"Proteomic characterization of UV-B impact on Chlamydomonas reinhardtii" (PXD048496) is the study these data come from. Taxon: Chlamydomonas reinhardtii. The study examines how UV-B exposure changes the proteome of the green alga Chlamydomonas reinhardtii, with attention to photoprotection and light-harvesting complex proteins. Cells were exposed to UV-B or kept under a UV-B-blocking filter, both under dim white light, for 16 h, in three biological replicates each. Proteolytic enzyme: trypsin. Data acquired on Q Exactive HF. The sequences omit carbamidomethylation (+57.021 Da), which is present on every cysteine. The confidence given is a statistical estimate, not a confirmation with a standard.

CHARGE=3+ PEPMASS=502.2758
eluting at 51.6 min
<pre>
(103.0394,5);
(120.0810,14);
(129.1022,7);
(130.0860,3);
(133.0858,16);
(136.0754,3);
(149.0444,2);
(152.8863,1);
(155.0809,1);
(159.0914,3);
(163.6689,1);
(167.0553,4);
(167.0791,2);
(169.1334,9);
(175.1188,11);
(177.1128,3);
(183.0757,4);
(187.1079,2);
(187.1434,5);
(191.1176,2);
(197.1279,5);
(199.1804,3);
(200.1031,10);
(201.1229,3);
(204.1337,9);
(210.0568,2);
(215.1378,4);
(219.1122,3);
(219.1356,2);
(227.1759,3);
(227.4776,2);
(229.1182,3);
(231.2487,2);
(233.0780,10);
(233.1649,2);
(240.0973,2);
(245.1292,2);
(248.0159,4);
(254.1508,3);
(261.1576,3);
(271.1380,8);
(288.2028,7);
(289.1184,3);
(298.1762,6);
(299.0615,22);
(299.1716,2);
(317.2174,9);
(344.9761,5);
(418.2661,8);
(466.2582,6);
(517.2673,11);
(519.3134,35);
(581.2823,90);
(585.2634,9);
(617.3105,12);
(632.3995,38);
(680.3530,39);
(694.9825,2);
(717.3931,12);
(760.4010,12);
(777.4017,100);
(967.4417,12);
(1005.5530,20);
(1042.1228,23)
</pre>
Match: AQAQAFANALTTIGK
Confidence in the match: 99%
Competing matches: none close
Mods: none
Intensity explained: 27%
Bonds covered: 9 of 14
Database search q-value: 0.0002
From protein: Large ribosomal subunit protein bL9c (CHLRE_12g556050v5, A0A2K3D5T7)
Location: 99-113
Organism: Chlamydomonas reinhardtii
Precursor neutral mass: 1503.806 Da
Order taken from the database: Q4-F6, A7-A9, G14-K15
Peak annotations: 120.08 = imm. F | 129.10 = y1-18 | 130.09 = y1-17 | 183.08 = b2-17 | 187.11 = y2-17 | 200.10 = b2 | 201.12 = y4-17(2+) | 204.13 = y2 | 271.14 = b3 | 299.17 = internal NAL | 317.22 = y3 | 418.27 = y4 | 519.31 = y5 | 617.31 = b6 | 632.40 = y6 | 717.39 = y14(2+)